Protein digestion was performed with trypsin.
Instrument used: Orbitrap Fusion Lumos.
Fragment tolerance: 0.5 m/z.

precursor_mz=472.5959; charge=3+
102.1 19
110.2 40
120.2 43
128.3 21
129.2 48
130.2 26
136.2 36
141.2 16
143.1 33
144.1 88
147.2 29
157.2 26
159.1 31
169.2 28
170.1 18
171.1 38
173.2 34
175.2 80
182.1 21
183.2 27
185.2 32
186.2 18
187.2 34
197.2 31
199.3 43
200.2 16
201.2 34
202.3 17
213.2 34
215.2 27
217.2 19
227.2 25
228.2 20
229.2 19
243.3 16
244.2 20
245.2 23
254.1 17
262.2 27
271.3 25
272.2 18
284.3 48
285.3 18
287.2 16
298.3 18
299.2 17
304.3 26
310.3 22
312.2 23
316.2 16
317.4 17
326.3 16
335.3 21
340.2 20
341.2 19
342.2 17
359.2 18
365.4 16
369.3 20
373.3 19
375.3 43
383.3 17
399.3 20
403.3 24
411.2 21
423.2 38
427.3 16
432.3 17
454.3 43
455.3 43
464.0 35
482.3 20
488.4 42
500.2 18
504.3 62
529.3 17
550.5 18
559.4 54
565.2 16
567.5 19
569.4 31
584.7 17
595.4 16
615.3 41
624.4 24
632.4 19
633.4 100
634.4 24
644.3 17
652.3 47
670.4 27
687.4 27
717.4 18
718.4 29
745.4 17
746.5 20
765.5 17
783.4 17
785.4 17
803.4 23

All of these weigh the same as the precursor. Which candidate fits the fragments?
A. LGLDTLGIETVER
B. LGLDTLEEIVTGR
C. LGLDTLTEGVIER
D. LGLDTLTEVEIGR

Answer A: LGLDTLGIETVER. Totals of matched b and y ions: 17 for A, 8 for B, 9 for C and 9 for D.

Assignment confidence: near certain, 99%
Fragment annotation:
- a2, 143.1
- y1-H2O, 157.2
- b2, 171.1
- y1, 175.2
- b3, 284.3
- y2-NH3, 287.2
- y2, 304.3
- b4, 399.3
- y3, 403.3
- b5-H2O, 482.3
- y4, 504.3
- y5, 633.4
- y5 isotope, 634.4
- y12++, 652.3
- b7, 670.4
- y6, 746.5
- b8, 783.4
- y7, 803.4